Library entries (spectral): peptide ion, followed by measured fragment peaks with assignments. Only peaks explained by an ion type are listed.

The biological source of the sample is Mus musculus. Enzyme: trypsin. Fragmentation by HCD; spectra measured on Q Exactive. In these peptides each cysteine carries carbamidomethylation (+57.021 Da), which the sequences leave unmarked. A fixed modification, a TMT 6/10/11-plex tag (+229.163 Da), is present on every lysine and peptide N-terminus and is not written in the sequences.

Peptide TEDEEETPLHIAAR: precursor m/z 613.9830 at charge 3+
[102.055]=70.6 immonium E;
[110.072]=100.0 immonium H;
[112.088]=8.5 immonium R-NH3;
[158.093]=21.4 y1-NH3;
[175.119]=80.8 y1;
[183.149]=8.0 int. PL-CO;
[211.144]=5.6 int. PL;
[223.155]=31.2 int. LH-CO;
[230.170]=72.8 cleaved tag;
[251.150]=36.4 int. LH;
[284.172]=36.0 y5++;
[317.193]=31.9 y3;
[331.218]=19.2 b1;
[340.714]=6.1 y6++;
[348.204]=11.7 int. PLH;
[430.278]=52.6 y4;
[460.261]=25.5 b2;
[567.337]=65.8 y5;
[575.287]=89.4 b3;
[676.336]=8.6 a4;
[680.420]=15.2 y6;
[704.330]=56.8 b4;
[777.476]=49.3 y7;
[833.372]=51.4 b5;
[962.415]=31.3 b6
Confidence in the match: 0.99